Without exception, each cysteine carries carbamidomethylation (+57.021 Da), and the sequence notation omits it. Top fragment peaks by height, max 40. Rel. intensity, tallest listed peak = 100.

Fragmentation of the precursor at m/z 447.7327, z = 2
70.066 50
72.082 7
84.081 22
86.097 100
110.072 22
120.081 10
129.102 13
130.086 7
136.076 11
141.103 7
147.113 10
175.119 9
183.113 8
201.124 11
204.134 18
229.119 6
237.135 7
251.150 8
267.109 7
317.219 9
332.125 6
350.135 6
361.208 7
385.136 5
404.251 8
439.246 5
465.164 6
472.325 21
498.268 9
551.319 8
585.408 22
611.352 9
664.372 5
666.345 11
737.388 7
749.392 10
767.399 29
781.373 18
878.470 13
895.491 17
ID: LDDFSIGK
ID confidence: 99%
Could also be: none
PTMs: none
Chemical formula: C40H63N9O14
Explained intensity: 48%
Protein match: Sulfatase-modifying factor enzyme-like domain-containing protein (TPHV1_80003, A0A0B7H1Y9)
Observed mass: 893.451 Da
Residues the ladder does not order: none
Matched peaks: 86.097 = imm(L/I) | 84.081 = imm(K-17) | 781.373 = y7 | 204.134 = y2 | 129.102 = y1-18 | 666.345 = y6 | 201.124 = a2 | 120.081 = imm(F) | 147.113 = y1 | 317.219 = y3 | 404.251 = y4 | 551.319 = y5 | 130.086 = y1-17 | 465.164 = int DDFS | 229.119 = b2 | 332.125 = int DFS-18 | 350.135 = int DFS

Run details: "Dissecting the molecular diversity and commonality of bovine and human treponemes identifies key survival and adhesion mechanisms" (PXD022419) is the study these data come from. Sample conditions: organism: Treponema phagedenis; material: cell pellet. The peptides come from proteins digested with trypsin. The mass spectrometer was Q Exactive.